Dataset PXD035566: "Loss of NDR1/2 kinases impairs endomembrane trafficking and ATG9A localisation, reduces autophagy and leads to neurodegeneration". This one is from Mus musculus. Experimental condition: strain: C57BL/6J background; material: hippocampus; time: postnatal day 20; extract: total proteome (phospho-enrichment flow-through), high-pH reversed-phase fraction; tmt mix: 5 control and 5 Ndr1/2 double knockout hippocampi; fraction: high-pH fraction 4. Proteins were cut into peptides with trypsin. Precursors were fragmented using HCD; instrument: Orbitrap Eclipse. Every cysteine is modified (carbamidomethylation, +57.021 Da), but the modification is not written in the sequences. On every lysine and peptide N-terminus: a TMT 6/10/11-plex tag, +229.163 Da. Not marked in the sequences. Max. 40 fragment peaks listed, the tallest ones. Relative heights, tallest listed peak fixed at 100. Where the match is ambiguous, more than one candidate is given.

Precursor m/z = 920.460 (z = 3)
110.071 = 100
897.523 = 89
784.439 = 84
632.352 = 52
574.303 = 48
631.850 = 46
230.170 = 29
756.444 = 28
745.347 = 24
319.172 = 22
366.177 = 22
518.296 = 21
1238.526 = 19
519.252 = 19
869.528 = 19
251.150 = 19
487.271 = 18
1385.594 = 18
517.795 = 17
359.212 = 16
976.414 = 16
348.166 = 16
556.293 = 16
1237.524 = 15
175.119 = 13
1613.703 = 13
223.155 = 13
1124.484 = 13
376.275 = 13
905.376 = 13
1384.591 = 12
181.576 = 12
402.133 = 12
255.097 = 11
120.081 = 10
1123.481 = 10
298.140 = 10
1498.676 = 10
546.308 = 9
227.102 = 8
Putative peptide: EQSPLLHLDLFNFACPEAEGSR - 99%
Molecular formula: C119[13C]4H188N31[15N]O38S | Share of listed intensity explained: 91% | Bonds covered: 16 of 21 | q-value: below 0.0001 | Protein match: Coiled-coil domain-containing protein 177 (Ccdc177, Q3UHB8) | Residues: 64-85 | Protein's organism: Mus musculus
Peak annotations:
- 110.07: Imm-H
- 120.08: Imm-F
- 175.12: y1
- 223.16: int. LH-CO
- 227.10: int. PE
- 230.17: intact tag
- 251.15: int. LH
- 298.14: int. PEA
- 319.17: y3
- 359.21: b1
- 366.18: int. HLD
- 487.27: b2
- 517.80: b7²⁺
- 518.30: b7²⁺ isotope
- 519.25: y5
- 546.31: a3
- 556.29: b3-H2O
- 574.30: b3
- 631.85: b9²⁺
- 632.35: b9²⁺ isotope
- 745.35: y7
- 756.44: a5
- 784.44: b5
- 869.53: a6
- 897.52: b6
- 905.38: y8
- 976.41: y9
- 1123.48: y10
- 1124.48: y10 isotope
- 1237.52: y11
- 1238.53: y11 isotope
- 1384.59: y12
- 1385.59: y12 isotope